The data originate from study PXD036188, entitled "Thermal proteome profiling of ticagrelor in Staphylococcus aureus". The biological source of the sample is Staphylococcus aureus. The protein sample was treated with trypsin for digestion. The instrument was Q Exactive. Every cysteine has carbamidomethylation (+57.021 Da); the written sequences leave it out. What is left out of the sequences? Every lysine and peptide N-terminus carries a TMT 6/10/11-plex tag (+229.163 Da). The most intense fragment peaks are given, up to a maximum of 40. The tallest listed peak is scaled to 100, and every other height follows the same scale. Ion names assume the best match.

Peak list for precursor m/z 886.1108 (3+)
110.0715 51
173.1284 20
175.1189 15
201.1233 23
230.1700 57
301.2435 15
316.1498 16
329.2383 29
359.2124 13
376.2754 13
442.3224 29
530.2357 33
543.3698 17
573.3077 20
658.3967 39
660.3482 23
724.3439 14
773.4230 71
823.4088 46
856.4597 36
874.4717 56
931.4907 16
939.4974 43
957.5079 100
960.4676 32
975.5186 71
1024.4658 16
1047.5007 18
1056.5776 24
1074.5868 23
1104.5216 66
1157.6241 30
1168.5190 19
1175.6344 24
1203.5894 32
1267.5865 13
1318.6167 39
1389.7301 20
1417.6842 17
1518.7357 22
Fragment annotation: 175.1189 y1 +R | 724.3439 y5 | 1024.4658 y7 +HY | 1168.5190 y9 +GS | 1267.5865 y10 +V | 329.2383 b1 +V | 442.3224 b2 +L | 543.3698 b3 +T | 658.3967 b4 +D | 773.4230 b5 +D | 874.4717 b6 +T | 975.5186 b7 +T | 1074.5868 b8 +V | 1175.6344 b9 +T | 1389.7301 b11 +VD | 660.3482 y5-CH4SO | 823.4088 y6-CH4SO | 960.4676 y7-CH4SO | 1047.5007 y8-CH4SO | 1104.5216 y9-CH4SO | 1203.5894 y10-CH4SO | 1318.6167 y11-CH4SO | 1417.6842 y12-CH4SO | 1518.7357 y13-CH4SO | 856.4597 b6-H2O | 957.5079 b7-H2O | 1056.5776 b8-H2O | 1157.6241 b9-H2O | 301.2435 a1 | 173.1284 TV-CO internal | 201.1233 TV internal | 316.1498 TVD internal | 110.0715 immonium H | 230.1700 tag ion
Suggested sequence: VLTDDTTVTVDVGSHYIW(diox)M(ox)AR - 0.85
PTMs: dioxidation on W18 and oxidation on M19
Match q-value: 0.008
Stretches of unproven order: V10-D11, G13-S14, H15-Y16, I17-A20